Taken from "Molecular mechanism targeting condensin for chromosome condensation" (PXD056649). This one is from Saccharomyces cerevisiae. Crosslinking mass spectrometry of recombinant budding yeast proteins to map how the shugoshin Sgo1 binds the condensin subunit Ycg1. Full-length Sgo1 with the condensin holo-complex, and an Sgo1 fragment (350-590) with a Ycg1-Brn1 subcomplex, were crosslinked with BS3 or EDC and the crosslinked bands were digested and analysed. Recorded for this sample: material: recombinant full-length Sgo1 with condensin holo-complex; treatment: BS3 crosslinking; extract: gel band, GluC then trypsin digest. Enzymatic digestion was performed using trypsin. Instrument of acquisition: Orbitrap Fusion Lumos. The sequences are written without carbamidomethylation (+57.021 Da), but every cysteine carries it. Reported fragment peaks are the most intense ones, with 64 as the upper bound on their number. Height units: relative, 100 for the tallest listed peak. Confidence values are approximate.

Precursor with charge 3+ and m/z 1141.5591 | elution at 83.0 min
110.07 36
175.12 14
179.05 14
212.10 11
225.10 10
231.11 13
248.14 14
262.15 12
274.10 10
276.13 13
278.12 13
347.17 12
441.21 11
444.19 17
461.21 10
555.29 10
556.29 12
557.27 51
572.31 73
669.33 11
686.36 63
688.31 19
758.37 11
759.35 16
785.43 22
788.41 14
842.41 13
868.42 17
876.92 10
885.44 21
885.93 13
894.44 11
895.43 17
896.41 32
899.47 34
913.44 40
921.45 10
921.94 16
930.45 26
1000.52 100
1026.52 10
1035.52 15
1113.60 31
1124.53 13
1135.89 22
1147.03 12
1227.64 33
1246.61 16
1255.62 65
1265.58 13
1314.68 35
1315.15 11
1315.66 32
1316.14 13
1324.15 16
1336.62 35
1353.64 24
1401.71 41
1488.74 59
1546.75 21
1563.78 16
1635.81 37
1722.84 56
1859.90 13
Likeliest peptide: QFANLMAHPNSAAPIHSFSSSNITNVNPNVSR
P(correct): 99%
Mods: none
Monoisotopic mass: 3421.6586 Da
Explained intensity: 93%
Protein match: Suppressor protein MPT5 (MPT5, P39016)
Residues the ladder does not order: Q1-F2, L5-A7, P9-N10, S11-A13, P14-I15, P28-V30
Peak assignments:
175.12 → y(1)
262.15 → y(2)
572.31 → y(5)
686.36 → y(6)
785.43 → y(7)
899.47 → y(8)
1000.52 → y(9)
1113.60 → y(10)
1227.64 → y(11)
1314.68 → y(12)
1401.71 → y(13)
1488.74 → y(14)
1635.81 → y(15)
1722.84 → y(16)
1859.90 → y(17)
930.45 → y(17)^2
1035.52 → y(19)^2
1255.62 → y(24)^2
1324.15 → y(25)^2
276.13 → b(2)
347.17 → b(3)
461.21 → b(4)
913.44 → b(8)
1124.53 → b(10)
1353.64 → b(13)
1563.78 → b(15)
894.44 → b(17)^2
555.29 → y(5)-17
669.33 → y(6)-17
921.45 → y(17)-18^2
921.94 → y(17)-17^2
1026.52 → y(19)-18^2
1246.61 → y(24)-18^2
1315.15 → y(25)-18^2
444.19 → b(4)-17
556.29 → b(5)-18
557.27 → b(5)-17
688.31 → b(6)-17
758.37 → b(7)-18
759.35 → b(7)-17
895.43 → b(8)-18
896.41 → b(8)-17
1265.58 → b(12)-17
1336.62 → b(13)-17
1546.75 → b(15)-17
842.41 → b(16)-17^2
885.44 → b(17)-18^2
885.93 → b(17)-17^2
1147.03 → b(22)-17^2
248.14 → a(2)
1135.89 → precursor-17^3
212.10 → int PN
225.10 → int HS
441.21 → int PNSAA
110.07 → imm. H
1315.66 → y(25)-18^2 M+1